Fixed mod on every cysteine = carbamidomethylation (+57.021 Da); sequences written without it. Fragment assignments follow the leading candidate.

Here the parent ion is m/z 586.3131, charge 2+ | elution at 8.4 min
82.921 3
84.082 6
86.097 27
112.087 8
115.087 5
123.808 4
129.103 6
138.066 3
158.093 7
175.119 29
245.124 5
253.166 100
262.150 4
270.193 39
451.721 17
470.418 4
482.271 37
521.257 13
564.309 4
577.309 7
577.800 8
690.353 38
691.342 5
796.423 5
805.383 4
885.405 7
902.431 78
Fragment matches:
  175.119 y1 +R
  262.150 y2 +S
  690.353 y6
  805.383 y7 +D
  902.431 y8 +P
  451.721 y8 2+
  270.193 b2 +LR
  482.271 b4 +PD
  796.423 b7 +TVN
  158.093 y1-NH3
  245.124 y2-NH3
  885.405 y8-NH3
  521.257 y9-NH3 2+
  253.166 b2-NH3
  577.309 precursor-H2O 2+
  577.800 precursor-NH3 2+
  86.097 imm L/I
  112.087 imm R-NH3
Best match: LRPDTVNNSR
ID confidence: very high, 99%
Formula: C47H82N18O17
Stretches of unproven order: L1-R2, T5-N7

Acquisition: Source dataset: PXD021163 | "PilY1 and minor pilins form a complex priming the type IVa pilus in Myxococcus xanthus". Sample organism: Myxococcus xanthus DK 1622. Cells lysed in 2% SLS at 95 °C, reduced (TCEP), alkylated (iodoacetamide), acetone precipitated, trypsin digested, C18 desalted; nanoLC C18 120 min gradient on Q Exactive Plus, data-dependent MS/MS, label-free quantification (iBAQ). Sample conditions: strain: DK1622 derivative. The proteins had been digested by trypsin.